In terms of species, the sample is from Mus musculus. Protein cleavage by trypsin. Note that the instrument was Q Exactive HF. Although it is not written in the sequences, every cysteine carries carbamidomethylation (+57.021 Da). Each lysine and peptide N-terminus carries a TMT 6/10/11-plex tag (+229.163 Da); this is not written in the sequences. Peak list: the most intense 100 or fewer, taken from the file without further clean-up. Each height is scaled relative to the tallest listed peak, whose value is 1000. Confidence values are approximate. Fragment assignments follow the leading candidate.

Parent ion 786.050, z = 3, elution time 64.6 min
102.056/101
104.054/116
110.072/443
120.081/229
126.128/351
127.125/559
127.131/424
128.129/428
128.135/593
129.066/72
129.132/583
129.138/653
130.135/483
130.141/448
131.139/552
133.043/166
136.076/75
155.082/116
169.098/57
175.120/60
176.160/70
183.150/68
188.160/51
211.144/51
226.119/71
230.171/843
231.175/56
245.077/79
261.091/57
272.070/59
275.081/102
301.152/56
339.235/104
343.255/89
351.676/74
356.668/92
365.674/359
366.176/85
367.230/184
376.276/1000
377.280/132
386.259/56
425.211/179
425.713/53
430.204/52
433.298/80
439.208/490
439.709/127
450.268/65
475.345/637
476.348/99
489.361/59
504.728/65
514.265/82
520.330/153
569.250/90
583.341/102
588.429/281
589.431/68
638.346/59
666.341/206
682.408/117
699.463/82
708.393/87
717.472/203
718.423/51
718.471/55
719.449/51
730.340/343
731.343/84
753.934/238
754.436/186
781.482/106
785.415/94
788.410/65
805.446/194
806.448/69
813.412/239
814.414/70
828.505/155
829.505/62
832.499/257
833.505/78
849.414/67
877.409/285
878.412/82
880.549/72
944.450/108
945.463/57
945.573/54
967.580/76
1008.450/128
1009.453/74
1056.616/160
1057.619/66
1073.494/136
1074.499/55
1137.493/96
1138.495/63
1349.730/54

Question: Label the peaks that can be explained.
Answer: 376.276 (y1) | 475.345 (y2) | 588.429 (y3) | 717.472 (y4) | 832.499 (y5) | 367.230 (b1) | 514.265 (b2) | 301.152 (b3^2) | 730.340 (b4) | 365.674 (b4^2) | 877.409 (b5) | 439.208 (b5^2) | 1008.450 (b6) | 504.728 (b6^2) | 1137.493 (b7) | 569.250 (b7^2) | 699.463 (y4-H2O) | 666.341 (y9-NH3^2) | 450.268 (b2-CH4SO) | 356.668 (b4-H2O^2) | 813.412 (b5-CH4SO) | 430.204 (b5-H2O^2) | 944.450 (b6-CH4SO) | 1073.494 (b7-CH4SO) | 339.235 (a1) | 849.414 (a5) | 245.077 (int. DE) | 261.091 (int. ME) | 275.081 (int. CN) | 102.056 (Imm-E) | 104.054 (Imm-M) | 110.072 (Imm-H) | 120.081 (Imm-F) | 133.043 (Imm-C(cam)) | 230.171 (intact tag) | 126.128 (tag reporter) | 127.125 (tag reporter) | 127.131 (tag reporter) | 128.129 (tag reporter) | 128.135 (tag reporter) | 129.132 (tag reporter) | 129.138 (tag reporter) | 130.135 (tag reporter) | 130.141 (tag reporter) | 131.139 (tag reporter) | 231.175 (intact tag iso1) | 366.176 (b4^2 iso1) | 377.280 (y1 iso1) | 439.709 (b5^2 iso1) | 476.348 (y2 iso1) | 589.431 (y3 iso1) | 718.471 (y4 iso1) | 731.343 (b4 iso1) | 814.414 (b5-CH4SO iso1) | 833.505 (y5 iso1) | 878.412 (b5 iso1) | 1009.453 (b6 iso1) | 1074.499 (b7-CH4SO iso1) | 1138.495 (b7 iso1)

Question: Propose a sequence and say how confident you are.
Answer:
- HM[Oxidation]SEFMECNLDELVK [fairly confident, 90%]